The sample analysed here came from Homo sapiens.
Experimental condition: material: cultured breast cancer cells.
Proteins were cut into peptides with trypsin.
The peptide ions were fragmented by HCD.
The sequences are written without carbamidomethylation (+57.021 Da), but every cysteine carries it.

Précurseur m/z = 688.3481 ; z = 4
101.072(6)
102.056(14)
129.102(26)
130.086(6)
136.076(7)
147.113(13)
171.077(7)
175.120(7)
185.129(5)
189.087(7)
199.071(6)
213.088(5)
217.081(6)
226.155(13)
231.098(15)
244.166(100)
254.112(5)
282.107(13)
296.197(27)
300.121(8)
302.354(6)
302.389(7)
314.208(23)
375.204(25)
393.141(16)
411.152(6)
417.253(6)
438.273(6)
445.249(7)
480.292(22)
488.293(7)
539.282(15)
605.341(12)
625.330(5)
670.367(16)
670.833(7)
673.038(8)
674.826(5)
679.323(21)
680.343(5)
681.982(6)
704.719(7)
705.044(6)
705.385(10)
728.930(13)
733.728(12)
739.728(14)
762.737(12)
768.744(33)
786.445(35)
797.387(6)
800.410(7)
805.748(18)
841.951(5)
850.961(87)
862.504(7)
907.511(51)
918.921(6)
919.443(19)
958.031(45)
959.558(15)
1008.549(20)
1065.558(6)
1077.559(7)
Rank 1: ESTESSNTTIEDEDVKARKQEIIK (high, 99%)
Modifications: none | Chemical formula: C113H192N32O47 | Calculated mass: 2749.3618 Da | Mass error: +0.6 ppm | Share of listed intensity explained: 43% | Observed mass: 2749.363 Da
Marked peaks: 101.072 imm. Q; 102.056 a1+; 129.102 y1-H2O+; 130.086 y1-NH3+; 147.113 y1+; 189.087 a2+; 199.071 b2-H2O+; 217.081 b2+; 300.121 b3-H2O+; 605.341 y15+++; 728.930 y12++; 739.728 y19+++; 768.744 y20+++; 786.445 y13++; 841.951 y14-H2O++; 850.961 y14++; 907.511 y15++; 918.921 b17++; 958.031 y16++; 1008.549 y17++; 1065.558 y18++